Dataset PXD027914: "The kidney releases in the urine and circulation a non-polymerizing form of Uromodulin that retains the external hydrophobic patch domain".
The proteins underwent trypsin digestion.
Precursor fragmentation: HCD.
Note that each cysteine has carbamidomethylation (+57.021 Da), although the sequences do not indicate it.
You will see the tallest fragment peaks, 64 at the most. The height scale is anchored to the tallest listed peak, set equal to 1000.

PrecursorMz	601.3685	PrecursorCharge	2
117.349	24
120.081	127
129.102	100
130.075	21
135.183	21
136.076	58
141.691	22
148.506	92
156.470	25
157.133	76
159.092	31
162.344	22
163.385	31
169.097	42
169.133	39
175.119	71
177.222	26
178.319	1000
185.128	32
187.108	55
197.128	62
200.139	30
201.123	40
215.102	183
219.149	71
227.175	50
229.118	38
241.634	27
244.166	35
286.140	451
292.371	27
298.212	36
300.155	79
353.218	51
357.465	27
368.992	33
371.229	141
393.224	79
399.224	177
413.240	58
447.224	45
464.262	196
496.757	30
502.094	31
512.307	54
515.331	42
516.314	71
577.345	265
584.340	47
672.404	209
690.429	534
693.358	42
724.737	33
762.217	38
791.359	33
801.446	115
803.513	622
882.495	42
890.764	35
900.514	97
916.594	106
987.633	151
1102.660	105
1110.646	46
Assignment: VDAIILLAFAR
Match confidence: 0.99
Precursor error: -0.5 ppm
Matched intensity: 55%
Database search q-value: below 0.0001
Observed mass: 1200.722 Da
Order taken from the database: F9-A10
Assignments:
117.349	24 = ?
120.081	127 = imm. F
129.102	100 = ?
130.075	21 = ?
135.183	21 = ?
136.076	58 = ?
141.691	22 = ?
148.506	92 = ?
156.470	25 = ?
157.133	76 = internal AI-CO
159.092	31 = ?
162.344	22 = ?
163.385	31 = ?
169.097	42 = ?
169.133	39 = ?
175.119	71 = y1
177.222	26 = ?
178.319	1000 = ?
185.128	32 = internal AI
187.108	55 = a2
197.128	62 = ?
200.139	30 = ?
201.123	40 = ?
215.102	183 = b2
219.149	71 = ?
227.175	50 = internal II
229.118	38 = ?
241.634	27 = ?
244.166	35 = ?
286.140	451 = b3
292.371	27 = ?
298.212	36 = internal AII
300.155	79 = internal DAI
353.218	51 = ?
357.465	27 = ?
368.992	33 = ?
371.229	141 = a4
393.224	79 = y3
399.224	177 = b4
413.240	58 = internal DAII
447.224	45 = ?
464.262	196 = y4
496.757	30 = ?
502.094	31 = ?
512.307	54 = b5
515.331	42 = ?
516.314	71 = ?
577.345	265 = y5
584.340	47 = ?
672.404	209 = ?
690.429	534 = y6
693.358	42 = ?
724.737	33 = ?
762.217	38 = ?
791.359	33 = ?
801.446	115 = ?
803.513	622 = y7
882.495	42 = ?
890.764	35 = ?
900.514	97 = ?
916.594	106 = y8
987.633	151 = y9
1102.660	105 = y10
1110.646	46 = ?